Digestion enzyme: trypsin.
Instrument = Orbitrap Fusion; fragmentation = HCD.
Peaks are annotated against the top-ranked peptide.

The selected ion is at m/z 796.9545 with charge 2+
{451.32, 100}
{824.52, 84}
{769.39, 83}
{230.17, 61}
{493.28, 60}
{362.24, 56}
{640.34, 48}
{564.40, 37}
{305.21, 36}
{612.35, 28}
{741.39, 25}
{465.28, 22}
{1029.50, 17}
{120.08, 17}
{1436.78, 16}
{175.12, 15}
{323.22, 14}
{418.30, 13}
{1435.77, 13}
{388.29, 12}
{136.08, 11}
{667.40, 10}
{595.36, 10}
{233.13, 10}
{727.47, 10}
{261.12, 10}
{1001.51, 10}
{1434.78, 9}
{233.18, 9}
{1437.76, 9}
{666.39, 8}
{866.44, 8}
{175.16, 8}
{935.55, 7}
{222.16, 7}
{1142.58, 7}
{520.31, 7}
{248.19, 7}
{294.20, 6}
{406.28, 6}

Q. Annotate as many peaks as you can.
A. 451.32 (y1 +K[+304.2071]), 564.40 (y2 +L), 727.47 (y3 +Y), 824.52 (y4 +P), 362.24 (b1 +[+304.2071]-G), 493.28 (b2 +M), 640.34 (b3 +F), 769.39 (b4 +E), 866.44 (b5 +P), 1029.50 (b6 +Y), 1142.58 (b7 +L), 935.55 (y5-H2O), 465.28 (a2), 612.35 (a3), 741.39 (a4), 1001.51 (a6), 233.13 (int(PY-CO)), 261.12 (int(PY)), 120.08 (imm(F)), 136.08 (imm(Y)), 305.21 (cleaved tag)

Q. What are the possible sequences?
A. [+304.2071]-GMFEPYLK[+304.2071] (prob. 0.99)

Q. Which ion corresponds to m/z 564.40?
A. m/z 564.40, ion y2, the last 2 residues (LK), charge 1+.